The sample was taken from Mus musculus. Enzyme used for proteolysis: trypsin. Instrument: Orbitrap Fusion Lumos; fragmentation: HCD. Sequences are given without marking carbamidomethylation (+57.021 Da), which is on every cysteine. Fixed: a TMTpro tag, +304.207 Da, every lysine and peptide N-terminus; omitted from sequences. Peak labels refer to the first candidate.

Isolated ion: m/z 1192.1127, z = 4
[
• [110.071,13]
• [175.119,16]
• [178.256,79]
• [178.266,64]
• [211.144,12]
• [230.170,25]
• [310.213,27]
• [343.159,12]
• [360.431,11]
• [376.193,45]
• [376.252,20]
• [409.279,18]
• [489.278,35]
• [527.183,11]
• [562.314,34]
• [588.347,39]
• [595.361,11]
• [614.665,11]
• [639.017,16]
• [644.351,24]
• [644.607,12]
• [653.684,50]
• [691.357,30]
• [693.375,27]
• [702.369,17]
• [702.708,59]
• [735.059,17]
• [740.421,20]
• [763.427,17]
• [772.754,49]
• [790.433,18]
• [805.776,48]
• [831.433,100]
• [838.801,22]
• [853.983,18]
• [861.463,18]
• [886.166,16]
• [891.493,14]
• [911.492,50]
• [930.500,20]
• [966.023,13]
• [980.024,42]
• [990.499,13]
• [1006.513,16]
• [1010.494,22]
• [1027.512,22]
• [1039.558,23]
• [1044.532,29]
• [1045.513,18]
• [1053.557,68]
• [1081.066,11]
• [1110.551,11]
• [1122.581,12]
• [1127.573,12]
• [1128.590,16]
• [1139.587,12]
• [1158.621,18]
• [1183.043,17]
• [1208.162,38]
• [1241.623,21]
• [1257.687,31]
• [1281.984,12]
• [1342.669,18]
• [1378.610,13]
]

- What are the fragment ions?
  175.119,y1
376.193,y3
489.278,y4
588.347,y5
831.433,y7
930.500,y8
376.252,b1
562.314,b3
691.357,b4
790.433,b5
861.463,b6
990.499,b7
740.421,b9++
853.983,b11++
911.492,b12++
980.024,b13++
653.684,b13+++
1053.557,b14++
702.708,b14+++
735.059,b15+++
1158.621,b16++
772.754,b16+++
1208.162,b17++
805.776,b17+++
1257.687,b18++
838.801,b18+++
1027.512,y9-NH3
1127.573,y10-CH4SO
1241.623,y11-CH4SO
1342.669,y12-CH4SO
211.144,internal PL
310.213,internal PLV
343.159,internal LND
409.279,internal PLVV
595.361,internal PLVVW
110.071,imm(H)

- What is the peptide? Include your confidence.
  AADEVAEGKLNDHFPLVVWQTGSGTQTNM[+15.9949]NVNEVISNR (near certain)

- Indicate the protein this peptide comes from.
  Fumarate hydratase, mitochondrial (Fh, P97807), residues 120 to 157.

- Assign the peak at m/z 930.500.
  The m/z 930.500 peak is y8, meaning the last 8 residues (VNEVISNR), charge 1+.